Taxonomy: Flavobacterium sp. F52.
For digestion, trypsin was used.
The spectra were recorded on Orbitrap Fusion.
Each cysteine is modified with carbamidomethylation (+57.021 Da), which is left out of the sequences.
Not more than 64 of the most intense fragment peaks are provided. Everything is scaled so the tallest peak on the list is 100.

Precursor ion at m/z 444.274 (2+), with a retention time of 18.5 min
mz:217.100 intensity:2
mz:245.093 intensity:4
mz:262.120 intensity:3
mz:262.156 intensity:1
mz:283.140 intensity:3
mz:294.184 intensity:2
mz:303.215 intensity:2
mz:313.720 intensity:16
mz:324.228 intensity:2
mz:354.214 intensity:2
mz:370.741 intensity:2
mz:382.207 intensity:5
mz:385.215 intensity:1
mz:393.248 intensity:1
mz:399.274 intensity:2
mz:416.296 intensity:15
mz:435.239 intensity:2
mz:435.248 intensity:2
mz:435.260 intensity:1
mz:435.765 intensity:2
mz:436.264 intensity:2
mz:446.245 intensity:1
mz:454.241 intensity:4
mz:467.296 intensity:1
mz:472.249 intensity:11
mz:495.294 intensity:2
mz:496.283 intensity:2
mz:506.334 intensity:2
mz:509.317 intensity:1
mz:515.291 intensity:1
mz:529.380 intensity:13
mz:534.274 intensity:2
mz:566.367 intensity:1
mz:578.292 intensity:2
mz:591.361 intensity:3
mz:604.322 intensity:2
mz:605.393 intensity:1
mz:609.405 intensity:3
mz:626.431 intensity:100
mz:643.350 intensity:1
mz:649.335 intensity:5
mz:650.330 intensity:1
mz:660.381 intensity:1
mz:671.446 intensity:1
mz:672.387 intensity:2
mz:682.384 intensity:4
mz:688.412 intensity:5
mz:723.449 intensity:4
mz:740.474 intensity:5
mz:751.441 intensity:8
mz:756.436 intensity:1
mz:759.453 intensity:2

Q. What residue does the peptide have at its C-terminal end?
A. R = arginine.

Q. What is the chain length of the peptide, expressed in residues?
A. 7 amino acid residues.

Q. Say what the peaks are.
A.
245.093 → b_2-NH3
262.120 → b_2
303.215 → y_2
313.720 → y_5 2+
324.228 → internal PIL
370.741 → y_6 2+
399.274 → y_3-NH3
416.296 → y_3
435.765 → precursor-NH3 2+
454.241 → b_4-H2O
472.249 → b_4
529.380 → y_4
609.405 → y_5-NH3
626.431 → y_5
723.449 → y_6-NH3
740.474 → y_6

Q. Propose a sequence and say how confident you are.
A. FNPILKR
Confidence in the match: high
Apparently also in the isolation window: RDLSPLAGMDKK, charge 3, m/z 444.24; its peaks: b_3 385.215, y_5 578.292, y_6 649.335, b_6 682.384